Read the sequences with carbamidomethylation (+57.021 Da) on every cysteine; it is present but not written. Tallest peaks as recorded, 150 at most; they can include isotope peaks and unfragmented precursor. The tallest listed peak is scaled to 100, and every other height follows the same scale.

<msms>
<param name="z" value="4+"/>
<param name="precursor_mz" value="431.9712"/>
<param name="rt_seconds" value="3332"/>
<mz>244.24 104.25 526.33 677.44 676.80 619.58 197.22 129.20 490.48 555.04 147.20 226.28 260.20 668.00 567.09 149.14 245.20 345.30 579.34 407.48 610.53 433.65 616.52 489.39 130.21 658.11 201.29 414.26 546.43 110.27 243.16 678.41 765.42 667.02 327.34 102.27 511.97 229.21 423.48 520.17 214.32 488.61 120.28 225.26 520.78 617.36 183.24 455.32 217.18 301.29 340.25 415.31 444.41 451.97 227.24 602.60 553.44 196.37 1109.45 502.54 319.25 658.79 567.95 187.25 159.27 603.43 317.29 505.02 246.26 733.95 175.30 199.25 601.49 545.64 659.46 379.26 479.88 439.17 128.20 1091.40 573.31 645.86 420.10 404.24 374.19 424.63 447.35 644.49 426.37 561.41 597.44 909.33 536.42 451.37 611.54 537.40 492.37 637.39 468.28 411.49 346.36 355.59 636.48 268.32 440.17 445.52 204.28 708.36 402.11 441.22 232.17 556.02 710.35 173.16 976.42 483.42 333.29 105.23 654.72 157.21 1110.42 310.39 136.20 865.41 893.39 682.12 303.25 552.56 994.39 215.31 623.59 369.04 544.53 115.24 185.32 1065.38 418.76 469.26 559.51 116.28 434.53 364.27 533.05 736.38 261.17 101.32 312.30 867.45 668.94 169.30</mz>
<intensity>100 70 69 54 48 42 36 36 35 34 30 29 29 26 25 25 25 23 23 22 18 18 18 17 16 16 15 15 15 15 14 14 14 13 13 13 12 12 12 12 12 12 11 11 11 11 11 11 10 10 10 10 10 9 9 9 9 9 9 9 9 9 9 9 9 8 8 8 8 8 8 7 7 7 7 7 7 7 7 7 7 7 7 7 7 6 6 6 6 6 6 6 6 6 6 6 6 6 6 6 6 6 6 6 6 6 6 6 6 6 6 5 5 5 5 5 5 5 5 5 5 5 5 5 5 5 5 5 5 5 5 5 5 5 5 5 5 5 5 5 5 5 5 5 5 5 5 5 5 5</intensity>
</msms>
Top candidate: MQLDEELRHEVTPK
Reliability: 99%
PTMs: none
Precursor mass error: -0.4 ppm
Matched intensity: 30%
Cleavages seen: 10 of 13
Measured neutral mass: 1723.856 Da
Residues the ladder does not order: M1-Q2, L7-H9
Peak labels: 147.20 [y1] | 244.24 [y2] | 345.30 [y3] | 444.41 [y4] | 573.31 [y5] | 490.48 [y8^2] | 555.04 [y9^2] | 619.58 [y10^2] | 676.80 [y11^2] | 451.97 [y11^3] | 260.20 [b2] | 129.20 [y1-18] | 226.28 [y2-18] | 243.16 [b2-17] | 232.17 [a2] | 327.34 [y3-18 or y8^3] | 104.25 [immonium M] | 110.27 [immonium H]

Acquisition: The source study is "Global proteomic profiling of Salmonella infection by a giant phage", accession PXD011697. Sampled organism(s): Salmonella phage SPN3US. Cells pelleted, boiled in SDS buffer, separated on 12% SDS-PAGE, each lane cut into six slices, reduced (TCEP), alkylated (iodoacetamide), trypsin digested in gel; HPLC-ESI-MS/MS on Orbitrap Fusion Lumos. Conditions of this sample: material: cells; medium: M9CA medium with glucose. Proteins were digested with trypsin. The mass spectrometer used for acquisition was Orbitrap Fusion Lumos. Fragment tolerance: 0.5 m/z.